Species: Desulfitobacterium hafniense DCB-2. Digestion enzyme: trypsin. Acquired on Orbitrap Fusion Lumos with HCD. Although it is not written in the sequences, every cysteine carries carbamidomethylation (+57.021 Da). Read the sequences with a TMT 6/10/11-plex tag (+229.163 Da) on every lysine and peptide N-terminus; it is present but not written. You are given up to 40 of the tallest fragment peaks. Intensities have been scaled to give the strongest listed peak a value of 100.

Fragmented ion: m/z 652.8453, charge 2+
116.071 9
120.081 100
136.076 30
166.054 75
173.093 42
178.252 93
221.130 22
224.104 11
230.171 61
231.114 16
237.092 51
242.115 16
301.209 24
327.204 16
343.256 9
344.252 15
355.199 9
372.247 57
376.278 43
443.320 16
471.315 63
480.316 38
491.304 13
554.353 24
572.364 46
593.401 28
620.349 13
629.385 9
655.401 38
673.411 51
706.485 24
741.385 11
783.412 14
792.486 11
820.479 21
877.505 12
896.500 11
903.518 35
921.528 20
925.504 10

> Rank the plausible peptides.
1) AAVTTFTFAM(ox), 99%

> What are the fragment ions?
immonium F 120.081 | y1+ 166.054 | y2-CH4SO+ 173.093 | tag ion 230.171 | y2+ 237.092 | b1+ 301.209 | a2+ 344.252 | b2+ 372.247 | a3+ 443.320 | b3+ 471.315 | b4-H2O+ 554.353 | b4+ 572.364 | b5-H2O+ 655.401 | b5+ 673.411 | a6+ 792.486 | b6+ 820.479 | b7-H2O+ 903.518 | b7+ 921.528

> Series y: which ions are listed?
y1 and y2.

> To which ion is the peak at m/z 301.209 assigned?
The peak at m/z 301.209 is assigned to b1+, which represents the first residue (A), charge 1+.